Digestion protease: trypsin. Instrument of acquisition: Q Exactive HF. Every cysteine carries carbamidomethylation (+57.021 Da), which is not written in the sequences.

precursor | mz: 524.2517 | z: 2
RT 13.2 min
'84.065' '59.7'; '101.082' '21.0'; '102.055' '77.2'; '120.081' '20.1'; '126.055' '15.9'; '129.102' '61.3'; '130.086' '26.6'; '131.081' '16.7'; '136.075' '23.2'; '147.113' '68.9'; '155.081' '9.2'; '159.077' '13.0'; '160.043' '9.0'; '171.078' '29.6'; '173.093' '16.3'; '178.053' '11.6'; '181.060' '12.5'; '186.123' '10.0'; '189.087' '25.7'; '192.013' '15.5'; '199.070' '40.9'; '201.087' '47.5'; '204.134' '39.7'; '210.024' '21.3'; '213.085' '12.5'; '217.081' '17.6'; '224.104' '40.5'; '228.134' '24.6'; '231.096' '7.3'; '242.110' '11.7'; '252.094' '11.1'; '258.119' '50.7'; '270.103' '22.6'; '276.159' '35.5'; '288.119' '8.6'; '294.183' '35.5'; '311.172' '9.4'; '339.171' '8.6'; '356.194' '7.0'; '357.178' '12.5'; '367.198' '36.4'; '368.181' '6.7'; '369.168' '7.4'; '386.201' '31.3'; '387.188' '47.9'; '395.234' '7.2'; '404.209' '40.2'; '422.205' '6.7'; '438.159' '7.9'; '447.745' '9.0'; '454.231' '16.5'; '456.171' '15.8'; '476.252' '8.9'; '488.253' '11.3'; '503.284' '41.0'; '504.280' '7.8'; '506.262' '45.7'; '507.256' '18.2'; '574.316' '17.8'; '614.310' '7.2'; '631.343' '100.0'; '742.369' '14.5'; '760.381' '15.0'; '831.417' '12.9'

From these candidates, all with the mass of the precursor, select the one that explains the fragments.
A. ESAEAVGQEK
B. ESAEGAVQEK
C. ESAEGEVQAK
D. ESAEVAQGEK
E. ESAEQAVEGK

The peptide is ESAEGAVQEK (B).

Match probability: 99%
Ions assigned: 631.34 (y6), 102.06 (a1), 147.11 (y1), 129.10 (y1-H2O), 387.19 (y3-NH3), 201.09 (int. AE), 503.28 (y4), 199.07 (b2-H2O), 404.21 (y3), 276.16 (y2), 386.20 (y3-H2O), 130.09 (y1-NH3), 189.09 (a2), 228.13 (int. VQ), 574.32 (y5), 217.08 (b2), 131.08 (int. SA-CO), 173.09 (int. AE-CO), 456.17 (b5-H2O), 760.38 (y7), 742.37 (y7-H2O), 159.08 (int. SA), 831.42 (y8), 357.18 (int. VQE), 288.12 (b3), 614.31 (y6-NH3), 356.19 (int. GAVQ)